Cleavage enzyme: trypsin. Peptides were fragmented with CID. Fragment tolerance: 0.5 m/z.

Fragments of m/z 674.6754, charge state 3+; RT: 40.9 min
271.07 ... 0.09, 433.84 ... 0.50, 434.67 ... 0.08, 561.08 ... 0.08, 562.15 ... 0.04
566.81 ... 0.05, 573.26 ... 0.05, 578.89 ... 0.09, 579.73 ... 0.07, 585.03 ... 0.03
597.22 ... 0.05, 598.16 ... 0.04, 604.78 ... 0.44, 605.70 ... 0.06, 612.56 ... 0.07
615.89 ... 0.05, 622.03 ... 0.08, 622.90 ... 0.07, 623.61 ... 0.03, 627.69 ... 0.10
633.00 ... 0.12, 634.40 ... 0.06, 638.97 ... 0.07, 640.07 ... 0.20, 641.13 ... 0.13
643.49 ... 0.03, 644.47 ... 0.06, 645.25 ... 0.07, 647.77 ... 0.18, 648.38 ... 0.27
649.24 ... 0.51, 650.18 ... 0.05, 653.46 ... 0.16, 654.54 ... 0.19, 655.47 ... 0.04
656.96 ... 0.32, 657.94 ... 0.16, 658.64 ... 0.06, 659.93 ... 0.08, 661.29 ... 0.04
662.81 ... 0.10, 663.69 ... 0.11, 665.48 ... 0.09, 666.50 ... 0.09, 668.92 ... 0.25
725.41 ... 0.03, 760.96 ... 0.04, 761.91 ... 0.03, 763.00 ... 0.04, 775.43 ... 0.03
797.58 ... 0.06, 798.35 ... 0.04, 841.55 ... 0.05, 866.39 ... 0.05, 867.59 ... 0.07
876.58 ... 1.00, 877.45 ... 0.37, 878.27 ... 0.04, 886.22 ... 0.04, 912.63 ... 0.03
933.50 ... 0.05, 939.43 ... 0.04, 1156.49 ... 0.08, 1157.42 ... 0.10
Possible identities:
1. [+57.0215]-VNPFRPGDSEPPVAAGAQR: about even
Neutral mass: 2021.004 Da
Annotation: 271.07 b2; 433.84 y9++; 573.26 y6; 578.89 b10++; 627.69 b11++ or y13++; 653.46 b5-H2O; 668.92 precursor-H2O+++; 725.41 b13++; 760.96 b14++; 866.39 y9; 876.58 y17++; 933.50 y18++; 1156.49 b10